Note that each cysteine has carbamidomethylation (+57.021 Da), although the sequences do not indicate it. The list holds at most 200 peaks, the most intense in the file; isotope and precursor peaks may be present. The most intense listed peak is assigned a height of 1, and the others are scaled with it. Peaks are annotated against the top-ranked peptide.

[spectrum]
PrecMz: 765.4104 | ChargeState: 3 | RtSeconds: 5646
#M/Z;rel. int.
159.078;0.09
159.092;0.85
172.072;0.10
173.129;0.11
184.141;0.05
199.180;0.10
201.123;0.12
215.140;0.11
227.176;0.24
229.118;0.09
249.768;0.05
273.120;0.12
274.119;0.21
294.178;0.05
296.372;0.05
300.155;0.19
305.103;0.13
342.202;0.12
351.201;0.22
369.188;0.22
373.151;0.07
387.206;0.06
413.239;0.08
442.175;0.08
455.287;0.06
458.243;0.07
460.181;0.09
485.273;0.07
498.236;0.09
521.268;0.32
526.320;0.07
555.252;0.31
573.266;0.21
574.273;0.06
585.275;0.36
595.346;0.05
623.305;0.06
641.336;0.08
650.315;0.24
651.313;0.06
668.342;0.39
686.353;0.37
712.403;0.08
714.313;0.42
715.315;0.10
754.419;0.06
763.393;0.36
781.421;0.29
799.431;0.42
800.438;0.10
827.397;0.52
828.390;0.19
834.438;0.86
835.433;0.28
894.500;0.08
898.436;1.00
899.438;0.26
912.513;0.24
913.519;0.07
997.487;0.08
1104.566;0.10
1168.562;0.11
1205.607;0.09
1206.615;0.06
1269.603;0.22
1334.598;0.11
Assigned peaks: 898.436 y8 | 834.438 y8-CH4SO | 159.092 imm W | 827.397 y7 | 799.431 b7 | 714.313 y6 | 668.342 b6-H2O | 686.353 b6 | 585.275 y5 | 763.393 y7-CH4SO | 521.268 y5-CH4SO | 555.252 b5-H2O | 781.421 b7-H2O | 899.438 y8 13C | 912.513 b8 | 227.176 LL internal | 650.315 y6-CH4SO | 1269.603 y12 | 369.188 b3-H2O | 351.201 y3 | 274.119 SW internal | 573.266 b5 | 300.155 ADL internal | 342.202 DLL internal | 273.120 TGN internal | 201.123 b2 | 173.129 a2 | 1168.562 y11 | 215.140 LT internal | 715.315 y6 13C | 172.072 GN internal | 1104.566 y11-CH4SO | 800.438 b7 13C | 199.180 LL-CO internal | 498.236 y4 | 159.078 TG internal | 460.181 SWAD internal | 1205.607 y12-CH4SO | 229.118 DL internal | 894.500 b8-H2O | 997.487 y9 | 413.239 ADLL internal | 913.519 b8 13C | 373.151 WAD internal | 458.243 b4 | 455.287 DLLL internal | 651.313 y6-CH4SO 13C | 1206.615 y12-CH4SO 13C | 387.206 b3 | 574.273 b5 13C | 294.178 y2
Top hit: ISWADLLLLTGNVALESM[+15.9949]GFK
Certainty: 99%
Elemental formula: C105H168N24O31S
Calculated mass: 2293.2028 Da
Matched intensity: 89%
Order not shown by the fragments: I1-S2, G11-N12, F20-K21

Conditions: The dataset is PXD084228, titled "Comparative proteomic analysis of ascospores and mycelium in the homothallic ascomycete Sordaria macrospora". Organism: Sordaria macrospora. Experimental condition: genotype: wild type; medium: SWG medium. The protease here was trypsin. Which instrument and fragmentation? Q Exactive HF and HCD.